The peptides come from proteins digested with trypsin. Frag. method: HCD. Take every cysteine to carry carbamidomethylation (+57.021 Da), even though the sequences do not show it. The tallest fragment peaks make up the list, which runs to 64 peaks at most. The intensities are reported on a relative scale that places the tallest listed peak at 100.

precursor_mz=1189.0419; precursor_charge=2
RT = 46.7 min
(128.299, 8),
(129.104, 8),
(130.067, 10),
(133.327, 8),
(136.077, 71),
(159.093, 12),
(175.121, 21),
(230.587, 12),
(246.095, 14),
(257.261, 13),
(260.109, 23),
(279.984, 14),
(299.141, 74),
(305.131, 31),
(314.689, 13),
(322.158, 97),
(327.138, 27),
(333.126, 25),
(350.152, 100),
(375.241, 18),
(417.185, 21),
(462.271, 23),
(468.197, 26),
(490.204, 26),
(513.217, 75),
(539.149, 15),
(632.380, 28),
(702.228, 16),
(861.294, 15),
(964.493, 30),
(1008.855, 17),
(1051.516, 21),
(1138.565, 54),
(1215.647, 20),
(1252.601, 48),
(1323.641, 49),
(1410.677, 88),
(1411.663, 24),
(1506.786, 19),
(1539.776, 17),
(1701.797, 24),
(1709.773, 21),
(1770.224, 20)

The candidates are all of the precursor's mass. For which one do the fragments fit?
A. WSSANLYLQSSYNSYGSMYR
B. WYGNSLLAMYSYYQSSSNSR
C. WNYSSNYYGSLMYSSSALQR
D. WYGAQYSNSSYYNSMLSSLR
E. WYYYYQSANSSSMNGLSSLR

Candidate E: WYYYYQSANSSSMNGLSSLR.

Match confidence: very strong
Peak identities: 175.121 -> y1+, 375.241 -> y3+, 462.271 -> y4+, 632.380 -> y6+, 964.493 -> y9+, 1051.516 -> y10+, 1138.565 -> y11+, 1252.601 -> y12+, 1323.641 -> y13+, 1410.677 -> y14+, 1701.797 -> y16+, 350.152 -> b2+, 513.217 -> b3+, 322.158 -> a2+, 246.095 -> int MN, 299.141 -> int YY-CO, 327.138 -> int YY, 333.126 -> int SMN, 490.204 -> int YYY, 136.077 -> immonium Y, 159.093 -> immonium W